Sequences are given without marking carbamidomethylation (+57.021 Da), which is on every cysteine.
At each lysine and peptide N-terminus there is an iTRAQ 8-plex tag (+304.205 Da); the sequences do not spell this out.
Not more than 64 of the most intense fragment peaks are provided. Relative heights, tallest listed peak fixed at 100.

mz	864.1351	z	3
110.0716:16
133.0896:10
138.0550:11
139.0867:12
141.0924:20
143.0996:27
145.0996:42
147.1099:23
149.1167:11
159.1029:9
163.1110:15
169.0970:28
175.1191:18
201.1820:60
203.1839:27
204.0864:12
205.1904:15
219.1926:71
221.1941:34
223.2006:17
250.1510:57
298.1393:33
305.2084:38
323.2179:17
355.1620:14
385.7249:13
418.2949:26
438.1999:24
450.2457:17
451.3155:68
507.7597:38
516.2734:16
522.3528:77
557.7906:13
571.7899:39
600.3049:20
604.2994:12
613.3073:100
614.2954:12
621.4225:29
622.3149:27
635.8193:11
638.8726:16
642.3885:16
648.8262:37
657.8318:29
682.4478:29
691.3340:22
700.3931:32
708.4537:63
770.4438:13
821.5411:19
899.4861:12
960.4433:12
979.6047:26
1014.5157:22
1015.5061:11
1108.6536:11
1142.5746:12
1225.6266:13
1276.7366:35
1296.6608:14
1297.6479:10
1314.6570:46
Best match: LSHQEDQTAPAEGTLSVAK
Estimated probability: 99%
Other candidates: none
Formula: C97[13C]14H184N30[15N]2O38
Calculated monoisotopic mass: 2589.3860 Da
Precursor error: -1.0 ppm
Explained intensity: 53%
Bond coverage: 15 of 18
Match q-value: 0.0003
Organism: Penaeus vannamei
Matched peaks:
110.0716:16 "imm. H"
133.0896:10 "unknown"
138.0550:11 "unknown"
139.0867:12 "unknown"
141.0924:20 "unknown"
143.0996:27 "unknown"
145.0996:42 "unknown"
147.1099:23 "unknown"
149.1167:11 "unknown"
159.1029:9 "unknown"
163.1110:15 "unknown"
169.0970:28 "internal AP"
175.1191:18 "unknown"
201.1820:60 "unknown"
203.1839:27 "unknown"
204.0864:12 "unknown"
205.1904:15 "unknown"
219.1926:71 "unknown"
221.1941:34 "unknown"
223.2006:17 "unknown"
250.1510:57 "unknown"
298.1393:33 "internal PAE"
305.2084:38 "unknown"
323.2179:17 "unknown"
355.1620:14 "internal PAEG"
385.7249:13 "b4++"
418.2949:26 "b1"
438.1999:24 "unknown"
450.2457:17 "b5++"
451.3155:68 "y1"
507.7597:38 "b6++"
516.2734:16 "unknown"
522.3528:77 "y2"
557.7906:13 "unknown"
571.7899:39 "b7++"
600.3049:20 "unknown"
604.2994:12 "unknown"
613.3073:100 "b8-H2O++"
614.2954:12 "unknown"
621.4225:29 "y3"
622.3149:27 "b8++"
635.8193:11 "unknown"
638.8726:16 "y10++"
642.3885:16 "b3"
648.8262:37 "b9-H2O++"
657.8318:29 "b9++"
682.4478:29 "unknown"
691.3340:22 "unknown"
700.3931:32 "unknown"
708.4537:63 "y4"
770.4438:13 "b4"
821.5411:19 "y5"
899.4861:12 "b5"
960.4433:12 "unknown"
979.6047:26 "y7"
1014.5157:22 "b6"
1015.5061:11 "unknown"
1108.6536:11 "y8"
1142.5746:12 "b7"
1225.6266:13 "unknown"
1276.7366:35 "y10"
1296.6608:14 "unknown"
1297.6479:10 "unknown"
1314.6570:46 "b9"

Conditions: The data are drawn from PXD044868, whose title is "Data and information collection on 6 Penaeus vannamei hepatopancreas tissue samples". Organism(s): Penaeus vannamei. The proteins were cleaved with trypsin. Mass spectrometer used: Q Exactive HF.